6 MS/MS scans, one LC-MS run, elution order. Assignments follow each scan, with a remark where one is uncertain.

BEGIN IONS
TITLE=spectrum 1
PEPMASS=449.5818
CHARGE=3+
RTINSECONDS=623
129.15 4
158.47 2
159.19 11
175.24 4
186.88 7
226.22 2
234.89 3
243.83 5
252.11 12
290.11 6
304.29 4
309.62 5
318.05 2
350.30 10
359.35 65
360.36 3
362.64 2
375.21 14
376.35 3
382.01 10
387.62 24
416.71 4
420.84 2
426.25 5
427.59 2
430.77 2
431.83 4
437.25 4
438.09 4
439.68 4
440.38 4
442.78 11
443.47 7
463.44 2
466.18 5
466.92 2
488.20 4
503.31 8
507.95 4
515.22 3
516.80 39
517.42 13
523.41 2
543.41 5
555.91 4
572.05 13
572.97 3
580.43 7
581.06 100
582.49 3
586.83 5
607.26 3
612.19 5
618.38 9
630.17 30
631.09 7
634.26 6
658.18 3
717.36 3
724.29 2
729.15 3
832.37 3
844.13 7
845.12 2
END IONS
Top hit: SVKTVDVDKAER [very strong]
Precursor neutral mass: 1345.724 Da
Annotated peaks: 159.19 is a2; 252.11 is y4^2; 350.30 is y6-H2O^2; 359.35 is y6^2; 375.21 is y3; 376.35 is y3 M+1; 387.62 is y10^3; 416.71 is y7^2; 466.18 is y8^2; 503.31 is y4; 515.22 is b5; 516.80 is y9^2; 572.05 is y10-H2O^2 or y10-NH3^2; 581.06 is y10^2; 586.83 is b11^2; 618.38 is y5; 630.17 is b6 or y11^2; 717.36 is y6; 832.37 is y7

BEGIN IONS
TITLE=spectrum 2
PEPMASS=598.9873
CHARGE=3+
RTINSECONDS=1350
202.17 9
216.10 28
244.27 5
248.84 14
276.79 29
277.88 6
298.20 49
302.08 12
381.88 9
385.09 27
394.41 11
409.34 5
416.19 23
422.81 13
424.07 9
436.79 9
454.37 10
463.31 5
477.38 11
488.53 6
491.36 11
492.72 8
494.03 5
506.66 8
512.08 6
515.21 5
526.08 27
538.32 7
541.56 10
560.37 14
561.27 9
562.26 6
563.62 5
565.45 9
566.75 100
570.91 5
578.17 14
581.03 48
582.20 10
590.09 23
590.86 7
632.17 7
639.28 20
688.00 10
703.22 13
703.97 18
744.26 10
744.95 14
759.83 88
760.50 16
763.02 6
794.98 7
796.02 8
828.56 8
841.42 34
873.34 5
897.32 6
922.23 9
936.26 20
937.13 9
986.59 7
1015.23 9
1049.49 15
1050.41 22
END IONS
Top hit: LYLQGGYGKAPGTVNEK [very strong]
Precursor neutral mass: 1793.940 Da
Annotated peaks: 590.09 is y5; 632.17 is b6; 639.28 is y13^2; 703.22 is y14^2 or b14^2; 744.26 is y7; 759.83 is y15^2; 841.42 is y16^2

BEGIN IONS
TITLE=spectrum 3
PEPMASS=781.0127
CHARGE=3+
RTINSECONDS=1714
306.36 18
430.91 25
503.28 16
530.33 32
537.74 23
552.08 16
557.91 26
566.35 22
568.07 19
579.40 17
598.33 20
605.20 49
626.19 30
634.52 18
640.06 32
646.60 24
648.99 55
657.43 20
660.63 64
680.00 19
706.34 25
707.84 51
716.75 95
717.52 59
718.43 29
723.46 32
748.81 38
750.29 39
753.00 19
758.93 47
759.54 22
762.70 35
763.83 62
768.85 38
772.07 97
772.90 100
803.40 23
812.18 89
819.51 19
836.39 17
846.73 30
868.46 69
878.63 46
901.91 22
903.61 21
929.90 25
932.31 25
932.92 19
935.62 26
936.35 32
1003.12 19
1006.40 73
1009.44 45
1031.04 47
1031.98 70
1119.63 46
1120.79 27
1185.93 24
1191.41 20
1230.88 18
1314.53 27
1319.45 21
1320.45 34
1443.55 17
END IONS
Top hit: SDIM[Oxidation]ADGPSTDM[Oxidation]GELALGQNMR [strong]
Precursor neutral mass: 2340.016 Da
Annotated peaks: 605.20 is y5; 646.60 is b13-H2O^2; 648.99 is b6; 706.34 is b7; 803.40 is b16-H2O^2 or b8; 812.18 is b16^2; 846.73 is y16^2; 1009.44 is b20-H2O^2

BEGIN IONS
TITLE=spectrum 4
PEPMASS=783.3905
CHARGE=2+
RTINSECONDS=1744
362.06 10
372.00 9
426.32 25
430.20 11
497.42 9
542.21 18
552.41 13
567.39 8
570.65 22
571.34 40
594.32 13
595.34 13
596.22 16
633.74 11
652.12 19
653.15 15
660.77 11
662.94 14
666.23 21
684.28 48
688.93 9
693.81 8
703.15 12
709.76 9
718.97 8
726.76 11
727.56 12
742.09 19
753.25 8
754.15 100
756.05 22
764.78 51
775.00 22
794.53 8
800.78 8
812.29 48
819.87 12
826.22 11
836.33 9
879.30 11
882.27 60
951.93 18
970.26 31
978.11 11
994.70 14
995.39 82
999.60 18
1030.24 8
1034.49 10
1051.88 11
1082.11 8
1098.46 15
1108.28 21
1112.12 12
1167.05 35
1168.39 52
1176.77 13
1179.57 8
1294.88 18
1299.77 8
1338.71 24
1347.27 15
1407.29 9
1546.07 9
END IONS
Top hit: TGDIALIQPDGYM[Oxidation]R [very strong]
Precursor neutral mass: 1564.766 Da
Annotated peaks: 430.20 is a5; 542.21 is y4; 571.34 is b6; 666.23 is b7-H2O; 684.28 is b7; 754.15 is y6; 812.29 is b8; 882.27 is y7; 995.39 is y8; 1108.28 is y9; 1179.57 is y10

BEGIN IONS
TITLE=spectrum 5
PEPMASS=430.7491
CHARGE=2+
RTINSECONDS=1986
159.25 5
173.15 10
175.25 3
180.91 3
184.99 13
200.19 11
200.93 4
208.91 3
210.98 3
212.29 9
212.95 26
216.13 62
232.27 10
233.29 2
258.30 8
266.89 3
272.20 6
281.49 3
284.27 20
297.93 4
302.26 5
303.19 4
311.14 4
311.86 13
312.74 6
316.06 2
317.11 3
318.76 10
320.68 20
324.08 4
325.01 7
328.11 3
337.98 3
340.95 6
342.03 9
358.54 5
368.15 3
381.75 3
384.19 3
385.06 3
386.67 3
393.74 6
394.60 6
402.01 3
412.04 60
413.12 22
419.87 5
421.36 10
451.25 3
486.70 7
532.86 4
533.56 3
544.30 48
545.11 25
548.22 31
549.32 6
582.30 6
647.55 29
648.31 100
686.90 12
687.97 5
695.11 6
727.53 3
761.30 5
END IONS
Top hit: unknown
Precursor neutral mass: 859.484 Da

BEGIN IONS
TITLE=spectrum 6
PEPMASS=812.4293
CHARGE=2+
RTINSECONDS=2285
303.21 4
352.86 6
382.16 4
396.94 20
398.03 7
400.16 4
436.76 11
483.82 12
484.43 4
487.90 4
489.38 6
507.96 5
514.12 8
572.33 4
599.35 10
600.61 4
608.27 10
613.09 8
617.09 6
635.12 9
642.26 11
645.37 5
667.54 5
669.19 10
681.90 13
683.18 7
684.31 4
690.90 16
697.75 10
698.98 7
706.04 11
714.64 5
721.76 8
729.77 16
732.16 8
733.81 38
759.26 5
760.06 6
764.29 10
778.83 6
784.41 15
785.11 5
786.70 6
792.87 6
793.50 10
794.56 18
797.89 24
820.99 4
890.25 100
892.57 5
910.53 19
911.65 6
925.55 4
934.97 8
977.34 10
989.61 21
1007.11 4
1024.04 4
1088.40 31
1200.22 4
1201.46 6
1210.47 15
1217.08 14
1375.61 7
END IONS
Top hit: SGYDIVVPSNNFLAK [weak]
Precursor neutral mass: 1622.844 Da
Annotated peaks: 396.94 is y7^2; 436.76 is y8-H2O^2; 507.96 is a5; 617.09 is b6-H2O; 635.12 is b6; 706.04 is y6; 890.25 is y8; 989.61 is y9; 1088.40 is y10; 1201.46 is y11

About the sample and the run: The digest was prepared with trypsin. Fragmentation was carried out by CID, with LTQ Orbitrap as the instrument. Fragments were measured at unit resolution, so match them within 0.5 m/z.